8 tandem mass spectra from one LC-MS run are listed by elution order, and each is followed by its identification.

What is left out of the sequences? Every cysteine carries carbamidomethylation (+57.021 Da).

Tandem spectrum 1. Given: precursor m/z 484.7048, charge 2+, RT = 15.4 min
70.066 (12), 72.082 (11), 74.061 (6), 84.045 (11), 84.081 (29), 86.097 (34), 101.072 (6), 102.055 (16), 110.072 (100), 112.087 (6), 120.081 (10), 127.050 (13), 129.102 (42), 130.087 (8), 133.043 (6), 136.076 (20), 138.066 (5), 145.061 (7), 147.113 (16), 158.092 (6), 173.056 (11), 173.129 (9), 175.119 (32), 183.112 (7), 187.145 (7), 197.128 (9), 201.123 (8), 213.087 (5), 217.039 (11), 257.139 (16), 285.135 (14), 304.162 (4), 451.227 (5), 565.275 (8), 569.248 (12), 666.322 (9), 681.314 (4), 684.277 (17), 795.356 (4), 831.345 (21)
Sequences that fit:
1. HFDCAYR, 99%
Precursor error: -2.1 ppm; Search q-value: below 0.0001
Ion assignments: 110.072 H immonium, 112.087 R-NH3 immonium, 120.081 F immonium, 133.043 C(cam) immonium, 136.076 Y immonium, 158.092 y1-NH3, 175.119 y1, 257.139 a2, 285.135 b2, 569.248 y4, 684.277 y5, 831.345 y6

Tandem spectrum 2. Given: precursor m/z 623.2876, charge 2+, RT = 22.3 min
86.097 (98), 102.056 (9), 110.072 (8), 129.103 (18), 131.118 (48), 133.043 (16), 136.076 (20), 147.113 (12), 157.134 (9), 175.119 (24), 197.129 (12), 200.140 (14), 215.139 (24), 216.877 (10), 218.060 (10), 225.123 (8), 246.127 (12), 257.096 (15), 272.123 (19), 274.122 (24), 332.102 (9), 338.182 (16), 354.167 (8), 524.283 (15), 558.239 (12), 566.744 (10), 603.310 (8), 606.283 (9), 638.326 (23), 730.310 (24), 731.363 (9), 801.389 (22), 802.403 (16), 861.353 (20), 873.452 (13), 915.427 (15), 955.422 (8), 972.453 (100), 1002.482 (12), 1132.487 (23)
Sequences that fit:
1. ICGNYNSVYR, 99%
Precursor error: -0.1 ppm; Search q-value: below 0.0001
Ion assignments: 86.097 L/I immonium, 133.043 C(cam) immonium, 136.076 Y immonium, 175.119 y1, 218.060 CG internal, 246.127 a2, 274.122 b2, 332.102 CGN internal, 338.182 y2, 524.283 y4, 566.744 y9^2, 638.326 y5, 801.389 y6, 915.427 y7, 955.422 y8-NH3, 972.453 y8, 1132.487 y9

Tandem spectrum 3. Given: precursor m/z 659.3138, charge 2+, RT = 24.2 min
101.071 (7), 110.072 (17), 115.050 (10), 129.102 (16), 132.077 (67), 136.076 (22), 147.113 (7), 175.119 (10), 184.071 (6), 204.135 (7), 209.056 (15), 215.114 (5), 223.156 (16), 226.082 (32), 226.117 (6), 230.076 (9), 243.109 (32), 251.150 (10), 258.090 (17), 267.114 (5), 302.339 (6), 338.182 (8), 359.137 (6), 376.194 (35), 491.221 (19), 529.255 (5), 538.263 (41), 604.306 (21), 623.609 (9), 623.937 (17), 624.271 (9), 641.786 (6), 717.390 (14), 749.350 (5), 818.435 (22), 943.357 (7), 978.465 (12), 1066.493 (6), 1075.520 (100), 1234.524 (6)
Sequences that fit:
1. NQPCTLIDGSGR, 99%
Precursor error: -0.9 ppm; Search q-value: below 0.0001
Ion assignments: 101.071 Q immonium, 175.119 y1, 215.114 a2, 226.082 b2-NH3, 226.117 QP internal, 243.109 b2, 258.090 PC internal, 359.137 PCT internal, 376.194 y4, 491.221 y5, 529.255 y10-H2O^2, 538.263 y10^2, 604.306 y6, 717.390 y7, 818.435 y8, 978.465 y9, 1075.520 y10

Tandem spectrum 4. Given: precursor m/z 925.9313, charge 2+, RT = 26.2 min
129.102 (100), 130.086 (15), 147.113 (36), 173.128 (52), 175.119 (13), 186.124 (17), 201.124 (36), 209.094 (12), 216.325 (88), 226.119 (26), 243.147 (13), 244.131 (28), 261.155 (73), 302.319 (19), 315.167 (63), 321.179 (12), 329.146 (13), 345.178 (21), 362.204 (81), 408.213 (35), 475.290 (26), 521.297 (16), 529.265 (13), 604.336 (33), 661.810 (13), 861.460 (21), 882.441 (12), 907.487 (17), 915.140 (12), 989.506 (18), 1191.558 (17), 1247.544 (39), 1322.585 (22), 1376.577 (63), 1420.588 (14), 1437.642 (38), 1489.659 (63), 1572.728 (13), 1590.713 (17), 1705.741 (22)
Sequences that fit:
1. SLNVDMSDRNDEITNK, 99%
Precursor error: +0.2 ppm; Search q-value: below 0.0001
Ion assignments: 129.102 y1-H2O, 130.086 y1-NH3, 147.113 y1, 173.128 a2, 201.124 b2, 243.147 y2-H2O, 244.131 y2-NH3, 261.155 y2, 315.167 b3, 329.146 NVD internal, 345.178 y3-NH3, 362.204 y3, 475.290 y4, 529.265 b5, 604.336 y5, 661.810 y11^2, 989.506 y8, 1191.558 y10, 1247.544 b11, 1322.585 y11, 1376.577 b12, 1420.588 y12-NH3, 1437.642 y12, 1489.659 b13, 1590.713 b14

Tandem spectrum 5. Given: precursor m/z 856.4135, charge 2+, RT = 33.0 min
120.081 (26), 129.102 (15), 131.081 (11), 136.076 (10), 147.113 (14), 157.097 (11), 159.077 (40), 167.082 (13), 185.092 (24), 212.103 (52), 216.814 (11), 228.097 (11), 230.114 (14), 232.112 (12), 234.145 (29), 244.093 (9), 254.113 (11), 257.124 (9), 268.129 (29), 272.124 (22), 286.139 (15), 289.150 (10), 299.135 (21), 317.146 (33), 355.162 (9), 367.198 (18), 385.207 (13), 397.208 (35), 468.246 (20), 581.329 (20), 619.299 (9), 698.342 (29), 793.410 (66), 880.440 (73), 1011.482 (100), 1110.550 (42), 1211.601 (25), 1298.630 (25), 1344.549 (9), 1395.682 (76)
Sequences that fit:
1. ASASPSTVMSPDLAYSK, 99%
Precursor error: -0.6 ppm; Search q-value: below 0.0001
Ion assignments: 129.102 y1-H2O, 131.081 a2, 136.076 Y immonium, 147.113 y1, 157.097 SP-CO internal, 159.077 b2, 167.082 SP-H2O internal, 185.092 SP internal, 212.103 b3-H2O, 230.114 b3, 234.145 y2, 254.113 SPS-H2O internal, 268.129 PST-H2O internal, 272.124 SPS internal, 286.139 PST internal, 289.150 a4, 299.135 b4-H2O, 317.146 b4, 385.207 PSTV internal, 397.208 y3, 468.246 y4, 581.329 y5, 698.342 y13^2, 793.410 y7, 880.440 y8, 1011.482 y9, 1110.550 y10, 1211.601 y11, 1298.630 y12, 1395.682 y13

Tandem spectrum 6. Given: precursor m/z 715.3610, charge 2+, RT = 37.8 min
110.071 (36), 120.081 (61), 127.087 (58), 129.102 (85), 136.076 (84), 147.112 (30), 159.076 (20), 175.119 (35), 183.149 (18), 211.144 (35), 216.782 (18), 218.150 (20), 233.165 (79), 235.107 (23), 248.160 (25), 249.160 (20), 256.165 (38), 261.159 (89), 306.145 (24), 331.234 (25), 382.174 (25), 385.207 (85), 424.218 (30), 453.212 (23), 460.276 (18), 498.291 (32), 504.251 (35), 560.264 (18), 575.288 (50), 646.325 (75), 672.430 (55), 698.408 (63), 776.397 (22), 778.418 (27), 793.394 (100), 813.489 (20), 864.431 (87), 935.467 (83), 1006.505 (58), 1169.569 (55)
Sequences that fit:
1. IFYAAAFAASNQR, 90%
Precursor error: -5.3 ppm; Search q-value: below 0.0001
Ion assignments: 120.081 F immonium, 136.076 Y immonium, 159.076 AS internal, 175.119 y1, 233.165 a2, 235.107 YA internal, 261.159 b2, 306.145 YAA internal, 382.174 FYA internal, 424.218 b3, 453.212 FYAA internal, 504.251 y4, 575.288 y5, 646.325 y6, 793.394 y7, 864.431 y8, 935.467 y9, 1006.505 y10, 1169.569 y11

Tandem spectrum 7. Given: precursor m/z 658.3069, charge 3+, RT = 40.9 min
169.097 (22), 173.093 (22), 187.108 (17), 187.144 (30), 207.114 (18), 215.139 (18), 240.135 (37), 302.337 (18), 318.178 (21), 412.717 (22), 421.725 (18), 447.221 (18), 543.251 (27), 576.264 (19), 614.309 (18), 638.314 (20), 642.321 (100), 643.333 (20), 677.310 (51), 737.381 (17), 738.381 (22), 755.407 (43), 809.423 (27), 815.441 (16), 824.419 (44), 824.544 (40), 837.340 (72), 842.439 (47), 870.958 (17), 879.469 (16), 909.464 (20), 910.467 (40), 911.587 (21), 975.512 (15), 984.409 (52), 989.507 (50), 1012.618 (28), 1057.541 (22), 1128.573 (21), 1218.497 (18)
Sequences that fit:
1. RPDSSVISFFCTEENGK, 99%
Precursor error: -0.4 ppm; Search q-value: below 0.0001
Ion assignments: 187.108 y2-NH3, 318.178 y3, 412.717 b8-H2O^2, 421.725 b8^2, 447.221 y4, 543.251 b5, 576.264 y5, 642.321 b6, 677.310 y6, 738.381 b7-NH3, 755.407 b7, 824.419 b8-H2O, 837.340 y7, 842.439 b8, 984.409 y8, 989.507 b9, 1218.497 y10

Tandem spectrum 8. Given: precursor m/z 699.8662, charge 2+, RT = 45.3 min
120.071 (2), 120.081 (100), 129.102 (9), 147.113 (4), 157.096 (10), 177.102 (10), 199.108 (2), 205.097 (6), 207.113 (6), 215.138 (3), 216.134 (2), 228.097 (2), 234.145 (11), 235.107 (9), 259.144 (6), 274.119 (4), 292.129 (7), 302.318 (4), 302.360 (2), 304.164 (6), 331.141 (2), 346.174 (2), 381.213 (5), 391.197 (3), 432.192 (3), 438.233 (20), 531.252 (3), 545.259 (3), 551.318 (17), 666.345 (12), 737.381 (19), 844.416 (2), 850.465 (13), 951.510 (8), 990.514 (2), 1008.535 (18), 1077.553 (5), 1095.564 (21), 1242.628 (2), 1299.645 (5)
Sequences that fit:
1. VGFSGTLADIGFSK, 99%
Precursor error: -0.9 ppm; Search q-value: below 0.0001
Ion assignments: 120.081 F immonium, 129.102 a2, 147.113 y1, 157.096 b2, 177.102 GF-CO internal, 205.097 GF internal, 207.113 FS-CO internal, 215.138 TL internal, 216.134 y2-H2O, 234.145 y2, 235.107 FS internal, 274.119 GFS-H2O internal, 292.129 GFS internal, 304.164 b3, 381.213 y3, 391.197 b4, 438.233 y4, 531.252 b6-H2O, 551.318 y5, 666.345 y6, 737.381 y7, 850.465 y8, 951.510 y9, 990.514 y10-H2O, 1008.535 y10, 1077.553 y11-H2O, 1095.564 y11, 1242.628 y12, 1299.645 y13

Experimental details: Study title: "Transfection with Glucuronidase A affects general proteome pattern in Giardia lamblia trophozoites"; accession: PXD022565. The sample derives from Giardia duodenalis assemblage B. Experimental condition: strain: WBC6; material: trophozoites; genotype: wild type (untransfected); medium: modified TYI-S-33. enzyme=trypsin. MS2 spectra: HCD, acquired on Q Exactive HF.